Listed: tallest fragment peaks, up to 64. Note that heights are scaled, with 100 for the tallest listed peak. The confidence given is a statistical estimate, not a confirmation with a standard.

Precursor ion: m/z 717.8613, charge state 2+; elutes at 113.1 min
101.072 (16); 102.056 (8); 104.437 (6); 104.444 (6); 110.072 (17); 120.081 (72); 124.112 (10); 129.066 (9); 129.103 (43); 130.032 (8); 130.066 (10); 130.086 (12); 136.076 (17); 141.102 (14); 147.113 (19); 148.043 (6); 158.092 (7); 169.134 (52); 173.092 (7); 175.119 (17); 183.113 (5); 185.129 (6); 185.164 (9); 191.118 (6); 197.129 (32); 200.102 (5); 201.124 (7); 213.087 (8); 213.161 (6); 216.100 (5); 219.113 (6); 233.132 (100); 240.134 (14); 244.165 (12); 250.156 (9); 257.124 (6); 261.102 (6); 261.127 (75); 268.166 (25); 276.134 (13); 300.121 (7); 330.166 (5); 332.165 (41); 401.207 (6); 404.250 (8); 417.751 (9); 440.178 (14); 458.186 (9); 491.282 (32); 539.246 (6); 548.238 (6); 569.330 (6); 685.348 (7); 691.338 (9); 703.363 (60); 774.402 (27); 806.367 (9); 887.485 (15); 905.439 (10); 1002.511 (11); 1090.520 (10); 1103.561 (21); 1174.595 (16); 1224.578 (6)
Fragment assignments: 129.10 y1-H2O | 130.09 y1-NH3 | 147.11 y1 | 173.09 internal AT | 183.11 internal TV-H2O | 185.13 internal LA | 197.13 b2-CH4SO | 201.12 internal TV | 213.09 internal PD | 233.13 a2 | 261.13 b2 | 268.17 b3-CH4SO | 300.12 internal PDS | 330.17 internal TDL | 332.17 b3 | 404.25 y4 | 458.19 internal PDSGT | 491.28 y5 | 548.24 b5 | 685.35 y7-H2O | 703.36 y7 | 774.40 y8 | 887.49 y9 | 1002.51 y10 | 1103.56 y11 | 1174.60 y12
Candidates, best first:
* M[+15.9949]LATDLAPDSGTVK (prob. 99%)
Molecular formula: C60H103N15O23S
Theoretical neutral mass: 1433.7072 Da
Explained intensity: 57%
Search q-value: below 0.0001
From protein: ABC transporter, ATP-binding protein YbiT (L490_2851, A0ABR4RD17)
Measured neutral mass: 1433.708 Da
Residues the ladder does not order: M1-L2, P8-D9, G11-V13

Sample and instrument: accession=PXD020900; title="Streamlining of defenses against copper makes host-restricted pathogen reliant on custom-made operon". Species sampled: Bordetella bronchiseptica. Recorded for this sample: material: cells; medium: Stainer-Scholte medium. Digestion was done with trypsin. Instrument of acquisition: Q Exactive.